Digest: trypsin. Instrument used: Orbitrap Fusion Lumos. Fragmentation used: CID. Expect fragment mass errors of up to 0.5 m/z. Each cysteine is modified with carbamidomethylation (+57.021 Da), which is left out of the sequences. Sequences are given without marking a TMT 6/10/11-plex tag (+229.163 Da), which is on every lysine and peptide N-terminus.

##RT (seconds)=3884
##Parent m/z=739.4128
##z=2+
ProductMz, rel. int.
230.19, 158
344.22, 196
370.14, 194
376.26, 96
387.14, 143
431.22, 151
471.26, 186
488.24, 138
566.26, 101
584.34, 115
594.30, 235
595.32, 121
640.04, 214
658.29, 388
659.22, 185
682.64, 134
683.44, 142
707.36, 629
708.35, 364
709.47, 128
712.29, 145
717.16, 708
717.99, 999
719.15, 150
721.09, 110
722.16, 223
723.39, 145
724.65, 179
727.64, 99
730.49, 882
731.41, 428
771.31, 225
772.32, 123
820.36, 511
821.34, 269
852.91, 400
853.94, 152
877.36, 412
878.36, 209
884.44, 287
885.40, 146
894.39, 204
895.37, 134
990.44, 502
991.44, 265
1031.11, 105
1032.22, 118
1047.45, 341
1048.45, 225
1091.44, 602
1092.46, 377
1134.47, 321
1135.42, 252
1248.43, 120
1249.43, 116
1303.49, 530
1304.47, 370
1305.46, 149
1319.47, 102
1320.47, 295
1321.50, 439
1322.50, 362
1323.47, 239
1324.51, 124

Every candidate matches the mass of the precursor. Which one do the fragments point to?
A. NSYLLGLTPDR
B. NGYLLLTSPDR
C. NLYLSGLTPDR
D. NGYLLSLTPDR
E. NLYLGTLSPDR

Answer: A, NSYLLGLTPDR. b and y ions with a match: 16 for A, 5 for B, 10 for C, 8 for D and 5 for E.

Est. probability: 99%
Fragment assignments: b1 at 344.22, y3-NH3 at 370.14, y3 at 387.14, b2 at 431.22, y4 at 488.24, a3 at 566.26, b3 at 594.30, b3 iso1 at 595.32, y6 at 658.29, y6 iso1 at 659.22, b4 at 707.36, b4 iso1 at 708.35, precursor-H2O++ at 730.49, y7 at 771.31, y7 iso1 at 772.32, b5 at 820.36, b5 iso1 at 821.34, b6 at 877.36, b6 iso1 at 878.36, y8 at 884.44, y8 iso1 at 885.40, b7 at 990.44, b7 iso1 at 991.44, y9 at 1047.45, y9 iso1 at 1048.45, b8 at 1091.44, b8 iso1 at 1092.46, y10 at 1134.47, y10 iso1 at 1135.42, b10 at 1303.49, b10 iso1 at 1304.47